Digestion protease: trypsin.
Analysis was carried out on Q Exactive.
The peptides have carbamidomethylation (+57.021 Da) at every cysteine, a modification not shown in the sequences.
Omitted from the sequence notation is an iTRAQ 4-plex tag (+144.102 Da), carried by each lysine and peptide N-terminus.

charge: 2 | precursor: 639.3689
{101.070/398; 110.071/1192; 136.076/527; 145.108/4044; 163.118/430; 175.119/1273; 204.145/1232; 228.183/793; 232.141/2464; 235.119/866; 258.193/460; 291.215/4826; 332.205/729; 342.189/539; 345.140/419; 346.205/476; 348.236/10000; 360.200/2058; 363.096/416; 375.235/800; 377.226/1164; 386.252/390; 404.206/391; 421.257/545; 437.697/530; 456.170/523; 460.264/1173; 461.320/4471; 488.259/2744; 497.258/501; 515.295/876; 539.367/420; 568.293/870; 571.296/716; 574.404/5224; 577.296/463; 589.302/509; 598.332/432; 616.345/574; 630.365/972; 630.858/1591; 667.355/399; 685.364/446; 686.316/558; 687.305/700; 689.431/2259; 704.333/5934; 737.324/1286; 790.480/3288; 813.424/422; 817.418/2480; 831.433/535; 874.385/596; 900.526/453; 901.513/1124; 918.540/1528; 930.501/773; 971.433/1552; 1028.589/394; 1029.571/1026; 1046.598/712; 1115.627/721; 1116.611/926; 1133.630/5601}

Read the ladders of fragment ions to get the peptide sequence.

The precursor at m/z 639.3689, charge 2+, has a neutral mass of 1276.723 Da.

y ions read from the C-terminal end; the starting point is water plus a proton (19.018):
y1 291.215: +272.197 = K(+144.10)
y2 348.236: +57.021 = G
y3 461.320: +113.084 = L/I
y4 574.404: +113.084 = L/I
y5 689.431: +115.027 = D
y6 790.480: +101.049 = T
y7 918.540: +128.060 = Q
y8 1046.598: +128.058 = Q
Intact peptide (MH+) less the final y ion: 231.13 = S with the terminal +144.10

Take a proton (1.007) as the start and read the b series from the N-terminus:
b1 232.141: +231.134 = S with the terminal +144.10
b2 360.200: +128.059 = Q
b3 488.259: +128.059 = Q
b4 589.302: +101.043 = T
b5 704.333: +115.031 = D
b6 817.418: +113.085 = L/I
b7 930.501: +113.083 = L/I
Mass difference, last b ion to MH+ minus H2O: 329.22 = possibly G + K(+144.10)

Result: SQQTDLLGK, 1276.723 Da (calculated). These steps cannot tell L from I.

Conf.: secure, 99%
Peak assignments: 348.236 [y2], 704.333 [b5], 574.404 [y4], 291.215 [y1], 461.320 [y3], 145.108 [tag ion], 790.480 [y6], 488.259 [b3], 817.418 [b6], 232.141 [b1], 689.431 [y5], 360.200 [b2], 630.858 [p-17(2+)], 918.540 [y7], 204.145 [a1], 460.264 [a3], 901.513 [y7-17], 1029.571 [y8-17], 630.365 [p-18(2+)], 930.501 [b7], 332.205 [a2], 571.296 [b4-18], 1046.598 [y8], 687.305 [b5-17], 686.316 [b5-18], 342.189 [b2-18], 589.302 [b4], 900.526 [y7-18], 345.140 [internal QTD], 101.070 [immonium Q], 1028.589 [y8-18]